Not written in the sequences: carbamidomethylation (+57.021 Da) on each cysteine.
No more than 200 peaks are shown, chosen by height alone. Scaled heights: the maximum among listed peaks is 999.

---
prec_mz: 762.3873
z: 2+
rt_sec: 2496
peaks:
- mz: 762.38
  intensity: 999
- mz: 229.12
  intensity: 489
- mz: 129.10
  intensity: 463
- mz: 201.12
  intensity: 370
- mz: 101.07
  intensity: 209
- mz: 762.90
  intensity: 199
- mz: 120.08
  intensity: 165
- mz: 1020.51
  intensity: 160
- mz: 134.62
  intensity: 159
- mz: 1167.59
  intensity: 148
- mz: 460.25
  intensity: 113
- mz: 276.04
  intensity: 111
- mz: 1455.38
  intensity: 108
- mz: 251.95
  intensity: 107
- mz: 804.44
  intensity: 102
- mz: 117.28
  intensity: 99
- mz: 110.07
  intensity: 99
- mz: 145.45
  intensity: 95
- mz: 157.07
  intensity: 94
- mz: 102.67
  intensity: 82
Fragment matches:
804.44 y7
1020.51 y9 +SE
1167.59 y10 +F
229.12 b2 +DL
129.10 y1-H2O
201.12 a2
101.07 imm Q
120.08 imm F
Best match: DLQFSEIRETSAK (confidence 90%)
Modifications: none | Calculated mass: 1522.7627 Da | Precursor mass error: -1.8 ppm | Matched intensity: 48% | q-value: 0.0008 | Measured neutral mass: 1522.760 Da | Order not fixed by the main ion series: D1-L2, S5-E6, I7-K13

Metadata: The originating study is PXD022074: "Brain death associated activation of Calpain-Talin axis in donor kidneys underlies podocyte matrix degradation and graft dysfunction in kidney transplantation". Material from Homo sapiens was analysed. The sample: run type: fraction series; material: kidney cortex biopsy, pooled; fraction: gel slice 03. Proteolysis was carried out with trypsin. Source instrument: Q Exactive HF.